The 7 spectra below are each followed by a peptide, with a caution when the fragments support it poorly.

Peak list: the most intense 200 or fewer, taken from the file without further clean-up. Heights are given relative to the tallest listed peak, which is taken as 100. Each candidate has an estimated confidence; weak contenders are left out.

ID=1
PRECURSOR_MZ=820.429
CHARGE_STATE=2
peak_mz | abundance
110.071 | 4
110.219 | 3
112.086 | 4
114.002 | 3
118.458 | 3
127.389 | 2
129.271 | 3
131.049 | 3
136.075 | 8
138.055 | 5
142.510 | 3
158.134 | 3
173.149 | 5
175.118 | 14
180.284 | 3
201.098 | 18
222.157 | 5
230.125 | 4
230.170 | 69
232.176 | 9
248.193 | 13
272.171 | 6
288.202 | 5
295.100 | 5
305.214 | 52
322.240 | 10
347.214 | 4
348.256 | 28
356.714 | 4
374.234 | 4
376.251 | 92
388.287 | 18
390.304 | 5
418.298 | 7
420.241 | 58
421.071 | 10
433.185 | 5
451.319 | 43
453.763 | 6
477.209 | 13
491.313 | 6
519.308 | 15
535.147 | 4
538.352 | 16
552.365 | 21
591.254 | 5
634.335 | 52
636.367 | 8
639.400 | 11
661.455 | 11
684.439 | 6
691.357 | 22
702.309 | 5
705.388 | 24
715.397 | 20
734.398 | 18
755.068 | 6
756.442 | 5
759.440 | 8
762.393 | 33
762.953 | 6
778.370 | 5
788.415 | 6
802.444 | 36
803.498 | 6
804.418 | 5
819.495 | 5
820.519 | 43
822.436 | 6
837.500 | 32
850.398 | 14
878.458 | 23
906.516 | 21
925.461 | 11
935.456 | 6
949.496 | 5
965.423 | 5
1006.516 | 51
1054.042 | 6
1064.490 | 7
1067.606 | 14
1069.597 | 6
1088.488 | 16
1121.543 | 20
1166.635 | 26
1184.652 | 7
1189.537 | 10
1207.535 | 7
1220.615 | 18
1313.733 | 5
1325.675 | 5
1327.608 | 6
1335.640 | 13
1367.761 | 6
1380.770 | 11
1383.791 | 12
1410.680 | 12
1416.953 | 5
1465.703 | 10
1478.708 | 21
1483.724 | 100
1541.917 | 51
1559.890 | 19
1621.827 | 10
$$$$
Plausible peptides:
1. (tmtpro)-DVDGAYM(diox)TK(tmtpro) 0.90
Calculated mass: 1638.8420 Da
Taxon: Homo sapiens
Measured neutral mass: 1638.843 Da
Peaks accounted for: imm. Y (136.075); whole tag (305.214); b1 (420.241); y1 (451.319); a2 (491.313); b2 (519.308); y2 (552.365); b3 (634.335); b4 (691.357); y3 (715.397); a5 (734.398); b5 (762.393); y4 (878.458); b6 (925.461); y5 (949.496); y6 (1006.516); b7 (1088.488); y7 (1121.543); b8 (1189.537); y8 (1220.615)

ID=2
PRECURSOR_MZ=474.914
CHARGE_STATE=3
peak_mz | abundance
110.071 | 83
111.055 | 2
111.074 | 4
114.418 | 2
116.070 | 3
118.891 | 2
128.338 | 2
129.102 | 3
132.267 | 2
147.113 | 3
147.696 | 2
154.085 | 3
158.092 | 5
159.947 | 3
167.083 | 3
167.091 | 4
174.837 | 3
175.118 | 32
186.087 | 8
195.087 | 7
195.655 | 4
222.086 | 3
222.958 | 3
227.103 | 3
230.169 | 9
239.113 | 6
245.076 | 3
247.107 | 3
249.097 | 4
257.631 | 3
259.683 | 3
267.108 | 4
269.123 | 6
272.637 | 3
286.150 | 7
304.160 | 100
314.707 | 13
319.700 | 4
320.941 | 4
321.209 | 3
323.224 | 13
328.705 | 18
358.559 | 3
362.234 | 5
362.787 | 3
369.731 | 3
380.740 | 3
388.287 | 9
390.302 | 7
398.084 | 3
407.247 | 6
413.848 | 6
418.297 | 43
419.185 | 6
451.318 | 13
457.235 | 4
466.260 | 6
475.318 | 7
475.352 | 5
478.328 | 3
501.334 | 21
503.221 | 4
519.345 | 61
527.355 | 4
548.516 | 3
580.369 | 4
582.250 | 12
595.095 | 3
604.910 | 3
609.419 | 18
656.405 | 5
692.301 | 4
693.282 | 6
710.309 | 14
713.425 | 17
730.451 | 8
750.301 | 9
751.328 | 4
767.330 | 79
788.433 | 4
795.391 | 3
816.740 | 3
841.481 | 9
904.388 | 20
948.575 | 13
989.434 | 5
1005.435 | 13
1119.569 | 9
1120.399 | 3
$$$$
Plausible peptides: not identified
Measured neutral mass: 1421.720 Da

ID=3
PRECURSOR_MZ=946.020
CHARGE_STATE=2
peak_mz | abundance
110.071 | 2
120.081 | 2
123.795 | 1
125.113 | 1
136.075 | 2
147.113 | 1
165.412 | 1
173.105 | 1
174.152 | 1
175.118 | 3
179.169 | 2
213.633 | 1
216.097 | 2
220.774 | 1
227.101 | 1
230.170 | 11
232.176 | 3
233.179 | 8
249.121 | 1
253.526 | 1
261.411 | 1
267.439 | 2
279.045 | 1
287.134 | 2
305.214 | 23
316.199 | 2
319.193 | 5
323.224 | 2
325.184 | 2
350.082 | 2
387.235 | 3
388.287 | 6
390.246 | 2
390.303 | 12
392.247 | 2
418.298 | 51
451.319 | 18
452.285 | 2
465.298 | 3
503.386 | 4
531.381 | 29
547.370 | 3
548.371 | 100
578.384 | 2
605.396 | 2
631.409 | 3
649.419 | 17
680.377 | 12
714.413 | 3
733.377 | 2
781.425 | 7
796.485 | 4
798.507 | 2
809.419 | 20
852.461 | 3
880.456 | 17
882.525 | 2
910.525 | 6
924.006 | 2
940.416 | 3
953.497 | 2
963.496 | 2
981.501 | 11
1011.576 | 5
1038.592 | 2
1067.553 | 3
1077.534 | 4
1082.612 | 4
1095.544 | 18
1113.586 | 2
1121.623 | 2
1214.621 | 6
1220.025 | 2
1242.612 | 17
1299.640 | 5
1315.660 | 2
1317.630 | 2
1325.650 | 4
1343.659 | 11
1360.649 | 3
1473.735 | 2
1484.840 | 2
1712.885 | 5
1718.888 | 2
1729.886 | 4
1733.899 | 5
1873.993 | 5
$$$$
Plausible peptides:
1. [+304.2071]-LIC[+45.9877]EATNFTPK[+304.2071] 0.90
Taxon: Mus musculus
Measured neutral mass: 1890.025 Da
Peaks accounted for: imm. F (120.081); TN internal (216.097); FT internal (249.121); C[+45.9877]E internal (279.045); ATN internal (287.134); whole tag (305.214); C[+45.9877]EA internal (350.082); a1 (390.303); b1 (418.298); y1 (451.319); a2 (503.386); b2 (531.381); y2 (548.371); y3-H2O (631.409); y3 (649.419); b3 (680.377); a4 (781.425); y4 (796.485); b4 (809.419); a5 (852.461); b5 (880.456); y5 (910.525); b6-H2O (963.496); b6 (981.501); y6 (1011.576); a7 (1067.553); b7-H2O (1077.534); y7 (1082.612); b7 (1095.544); a8 (1214.621); b8 (1242.612); a9 (1315.660); b9-H2O (1325.650); b9 (1343.659); y9 (1360.649); y10 (1473.735)

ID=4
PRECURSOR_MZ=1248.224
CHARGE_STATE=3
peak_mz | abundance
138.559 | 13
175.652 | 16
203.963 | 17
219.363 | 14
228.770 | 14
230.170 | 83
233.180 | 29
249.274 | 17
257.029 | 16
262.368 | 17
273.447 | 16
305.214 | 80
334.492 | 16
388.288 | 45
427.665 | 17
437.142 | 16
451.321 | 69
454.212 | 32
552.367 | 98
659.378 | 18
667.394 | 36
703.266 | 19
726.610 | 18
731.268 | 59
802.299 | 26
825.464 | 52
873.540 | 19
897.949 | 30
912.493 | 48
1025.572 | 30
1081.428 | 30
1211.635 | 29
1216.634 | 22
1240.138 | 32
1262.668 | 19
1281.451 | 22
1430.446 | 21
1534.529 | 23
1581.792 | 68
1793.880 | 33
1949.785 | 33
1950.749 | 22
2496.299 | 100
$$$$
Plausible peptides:
1. [+304.2071]-C[+45.9877]C[+45.9877]QAGC[+45.9877]SSVC[+45.9877]SK[+304.2071]PN[+0.9840]GPSEGELSGTDTK[+304.2071] 0.90
Taxon: Mus musculus
Measured neutral mass: 3741.650 Da
Peaks accounted for: whole tag (305.214); y1 (451.321); b1 (454.212); y2 (552.367); y3 (667.394); a3 (703.266); b3 (731.268); b4 (802.299); y5 (825.464); y6 (912.493); y7 (1025.572); b14^2 (1081.428); y9 (1211.635); b9 (1281.451); b10 (1430.446); y13 (1581.792); y15 (1793.880); b12 (1949.785)

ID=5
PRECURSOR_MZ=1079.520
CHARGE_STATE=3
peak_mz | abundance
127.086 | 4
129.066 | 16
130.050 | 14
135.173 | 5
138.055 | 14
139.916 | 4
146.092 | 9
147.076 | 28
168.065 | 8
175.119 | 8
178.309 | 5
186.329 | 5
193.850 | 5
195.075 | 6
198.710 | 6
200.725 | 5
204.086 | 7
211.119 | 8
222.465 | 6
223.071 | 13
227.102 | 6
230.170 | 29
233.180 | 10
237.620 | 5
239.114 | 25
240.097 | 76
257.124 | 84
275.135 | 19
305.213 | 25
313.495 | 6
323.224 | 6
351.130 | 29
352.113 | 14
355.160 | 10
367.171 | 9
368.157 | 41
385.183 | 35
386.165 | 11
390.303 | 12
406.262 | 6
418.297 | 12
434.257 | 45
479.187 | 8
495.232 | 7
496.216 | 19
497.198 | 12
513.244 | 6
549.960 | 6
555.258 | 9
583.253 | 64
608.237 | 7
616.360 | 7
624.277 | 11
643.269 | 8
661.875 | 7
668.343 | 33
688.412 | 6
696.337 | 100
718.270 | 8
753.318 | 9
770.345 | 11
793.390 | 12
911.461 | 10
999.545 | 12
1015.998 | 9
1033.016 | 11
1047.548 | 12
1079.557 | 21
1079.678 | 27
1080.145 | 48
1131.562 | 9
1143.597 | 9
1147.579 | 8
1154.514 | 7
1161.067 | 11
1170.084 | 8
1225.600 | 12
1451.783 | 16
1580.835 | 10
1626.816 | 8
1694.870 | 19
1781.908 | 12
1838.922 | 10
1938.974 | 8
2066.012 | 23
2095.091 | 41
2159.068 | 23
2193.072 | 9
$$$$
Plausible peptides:
1. [+304.2071]-EC[+45.9877]LPPK[+304.2071]EENSGPEQQQQQEQQQ 0.90
Taxon: Mus musculus
Measured neutral mass: 3235.538 Da
Peaks accounted for: y1-H2O (129.066); y1 (147.076); y2-H2O (257.124); y2 (275.135); whole tag (305.213); PEQ internal (355.160); y3-H2O (385.183); y3-NH3 (386.165); a1 (406.262); b1 (434.257); QQQQ internal (513.244); a2 (555.258); b2 (583.253); y5-NH3 (643.269); b6^2 (661.875); a3 (668.343); b3 (696.337); y6-H2O (770.345); b4 (793.390); b11-NH3^2 (911.461); PPK[+304.2071]EEN internal (999.545); b13^2 (1033.016); y9-H2O (1154.514); b15^2 (1161.067); b7 (1451.783); b8 (1580.835); b9 (1694.870); b10 (1781.908); b11 (1838.922); b14 (2193.072)

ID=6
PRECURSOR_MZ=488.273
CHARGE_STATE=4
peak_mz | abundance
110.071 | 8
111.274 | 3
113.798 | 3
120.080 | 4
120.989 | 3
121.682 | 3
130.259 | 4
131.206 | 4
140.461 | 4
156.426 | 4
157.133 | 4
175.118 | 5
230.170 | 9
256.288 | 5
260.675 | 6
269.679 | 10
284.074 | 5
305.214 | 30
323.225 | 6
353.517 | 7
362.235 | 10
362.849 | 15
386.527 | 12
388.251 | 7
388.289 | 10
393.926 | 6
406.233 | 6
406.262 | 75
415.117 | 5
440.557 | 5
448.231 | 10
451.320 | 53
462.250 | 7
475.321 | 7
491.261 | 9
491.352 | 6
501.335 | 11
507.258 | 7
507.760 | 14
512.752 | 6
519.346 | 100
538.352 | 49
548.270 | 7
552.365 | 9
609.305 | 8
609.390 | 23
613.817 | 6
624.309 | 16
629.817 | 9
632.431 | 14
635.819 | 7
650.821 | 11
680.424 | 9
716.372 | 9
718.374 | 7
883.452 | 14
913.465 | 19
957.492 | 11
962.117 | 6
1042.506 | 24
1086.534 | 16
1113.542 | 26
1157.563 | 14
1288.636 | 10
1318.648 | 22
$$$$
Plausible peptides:
1. (tmtpro)-TLLASEEAIAASK(tmtpro) plus a calcium ion in place of two protons (+37.947 Da), site not determined 0.90
Taxon: Mus musculus
Measured neutral mass: 1949.063 Da
Peaks accounted for: y2-H2O^2 (260.675); y2^2 (269.679); whole tag (305.214); y5-H2O^2 (388.251); b1 (406.262); y1 (451.320); a2 (491.352); b2-H2O (501.335); b2 (519.346); y2 (538.352); y3 (609.390); y9^2 (624.309); b3 (632.431); y10-H2O^2 (650.821); y4 (680.424); y11^2 (716.372); b6 (957.492); b7 (1086.534); b8 (1157.563); y10 (1318.648)

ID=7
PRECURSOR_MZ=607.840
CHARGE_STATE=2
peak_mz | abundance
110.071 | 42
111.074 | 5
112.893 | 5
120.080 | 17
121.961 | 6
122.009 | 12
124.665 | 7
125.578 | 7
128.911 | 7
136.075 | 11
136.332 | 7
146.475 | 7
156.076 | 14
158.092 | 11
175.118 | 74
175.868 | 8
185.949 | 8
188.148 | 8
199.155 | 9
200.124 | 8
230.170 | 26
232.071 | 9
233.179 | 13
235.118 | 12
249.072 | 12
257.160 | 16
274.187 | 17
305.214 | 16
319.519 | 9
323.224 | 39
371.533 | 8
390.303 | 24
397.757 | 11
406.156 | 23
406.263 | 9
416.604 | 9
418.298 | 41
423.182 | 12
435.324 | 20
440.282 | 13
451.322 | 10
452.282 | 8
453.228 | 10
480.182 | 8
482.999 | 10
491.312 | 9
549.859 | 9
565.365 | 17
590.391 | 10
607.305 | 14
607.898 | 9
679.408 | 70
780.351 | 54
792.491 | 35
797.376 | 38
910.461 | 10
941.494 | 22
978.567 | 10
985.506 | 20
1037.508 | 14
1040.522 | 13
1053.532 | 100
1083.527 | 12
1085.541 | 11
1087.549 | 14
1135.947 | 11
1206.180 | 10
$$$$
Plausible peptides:
1. [+304.2071]-IW[+3.9949]AIC[+45.9877]VR 0.40
2. another sequence or form 0.60
Measured neutral mass: 1213.665 Da
Peaks accounted for: y1-NH3 (158.092); y1 (175.118); y2-NH3 (257.160); y2 (274.187); whole tag (305.214); a1 (390.303); y3-NH3 (406.156); b1 (418.298); y3 (423.182); b3 (679.408); y6-NH3 (780.351); b4 (792.491); y6 (797.376); b5 (941.494)

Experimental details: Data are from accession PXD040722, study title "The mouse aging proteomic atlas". Sample organism: Mus musculus. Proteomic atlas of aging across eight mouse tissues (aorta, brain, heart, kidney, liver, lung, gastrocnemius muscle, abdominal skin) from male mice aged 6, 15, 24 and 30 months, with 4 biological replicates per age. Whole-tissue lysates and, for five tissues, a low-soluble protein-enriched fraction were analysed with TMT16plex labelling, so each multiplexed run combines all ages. The proteins underwent trypsin digestion. The data come from Orbitrap Fusion Lumos.